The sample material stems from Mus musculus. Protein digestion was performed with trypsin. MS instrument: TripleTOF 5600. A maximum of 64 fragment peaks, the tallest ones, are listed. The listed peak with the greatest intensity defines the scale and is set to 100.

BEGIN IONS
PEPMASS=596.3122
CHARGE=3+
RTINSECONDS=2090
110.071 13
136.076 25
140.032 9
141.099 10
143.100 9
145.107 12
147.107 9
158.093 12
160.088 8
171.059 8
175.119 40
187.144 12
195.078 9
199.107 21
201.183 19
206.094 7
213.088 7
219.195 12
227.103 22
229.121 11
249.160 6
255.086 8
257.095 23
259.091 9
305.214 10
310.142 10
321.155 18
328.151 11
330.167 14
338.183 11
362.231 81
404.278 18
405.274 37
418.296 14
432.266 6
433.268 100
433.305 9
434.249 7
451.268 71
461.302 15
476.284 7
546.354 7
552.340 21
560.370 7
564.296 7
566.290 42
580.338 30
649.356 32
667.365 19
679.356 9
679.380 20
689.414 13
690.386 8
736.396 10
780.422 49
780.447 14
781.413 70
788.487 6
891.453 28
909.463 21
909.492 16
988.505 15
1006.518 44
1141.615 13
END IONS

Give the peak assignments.
175.119 [y(1)]; 338.183 [y(2)]; 451.268 [y(3)]; 566.290 [y(4)]; 679.380 [y(5)]; 780.422 [y(6)]; 909.463 [y(7)]; 1006.518 [y(8)]; 362.231 [b(1)]; 433.268 [b(2)]; 580.338 [b(3)]; 667.365 [b(4)]; 781.413 [b(5)]; 158.093 [y(1)-NH3]; 321.155 [y(2)-NH3]; 891.453 [y(7)-H2O]; 988.505 [y(8)-H2O]; 649.356 [b(4)-H2O]; 405.274 [a(2)]; 552.340 [a(3)]; 199.107 [internal PE-CO]; 227.103 [internal PE]; 310.142 [internal PET-H2O]; 328.151 [internal PET]; 330.167 [internal TLD]; 136.076 [Imm-Y]; 305.214 [whole tag]

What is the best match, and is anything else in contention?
{"[iTRAQ8plex]-GAFSNPETLDLYR": "99%"}

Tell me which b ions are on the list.
b1, b2, b3, b4 and b5.